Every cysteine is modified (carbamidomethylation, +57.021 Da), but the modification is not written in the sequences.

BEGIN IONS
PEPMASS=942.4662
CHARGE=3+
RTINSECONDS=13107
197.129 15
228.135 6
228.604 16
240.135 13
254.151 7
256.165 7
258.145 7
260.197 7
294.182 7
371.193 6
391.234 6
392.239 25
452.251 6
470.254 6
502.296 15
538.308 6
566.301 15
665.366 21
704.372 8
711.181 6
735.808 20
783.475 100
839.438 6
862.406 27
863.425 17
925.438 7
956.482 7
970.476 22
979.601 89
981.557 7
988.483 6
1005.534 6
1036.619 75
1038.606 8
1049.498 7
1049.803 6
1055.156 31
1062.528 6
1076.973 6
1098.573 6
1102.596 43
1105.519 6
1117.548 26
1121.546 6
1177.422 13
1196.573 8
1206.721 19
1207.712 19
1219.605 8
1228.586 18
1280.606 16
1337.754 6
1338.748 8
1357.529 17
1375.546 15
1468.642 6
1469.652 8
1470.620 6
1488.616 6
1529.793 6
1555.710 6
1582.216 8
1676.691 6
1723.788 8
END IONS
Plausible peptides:
1. GTVLTLM[+15.9949]RDVPASGMYFMTYEWLK: 90%
Explained intensity: 20%
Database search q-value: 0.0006
Protein's organism: Mus musculus
Measured neutral mass: 2824.377 Da
Residues the ladder does not order: G1-V3, L4-V10, P11-A12, G14-M15, T19-W22, L23-K24
Peaks accounted for:
m/z 1102.596: b10
m/z 862.406: y14^2
m/z 1117.548: y8
m/z 970.476: y7
m/z 1280.606: y9
m/z 240.135: b3-H2O
m/z 1469.652: y11+i
m/z 1723.788: y14
m/z 258.145: b3
m/z 260.197: y2
m/z 1468.642: y11
m/z 1555.710: y12
m/z 839.438: y6

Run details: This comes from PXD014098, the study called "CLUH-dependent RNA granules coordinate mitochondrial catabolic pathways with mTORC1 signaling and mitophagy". The sample was obtained from Mus musculus. The study asks how the mRNA-binding protein CLUH organises mitochondrial metabolism in liver cells in response to nutrients. Label-free proteomics compared primary hepatocytes from liver-specific Cluh knockout mice and wild-type littermates, under basal glucose-rich medium and after 2 h of HBSS starvation. Conditions of this sample: material: primary hepatocytes; genotype: liver-specific Cluh knockout. Cleavage enzyme: trypsin. Peptides were fragmented with HCD and the spectra were recorded on Q Exactive.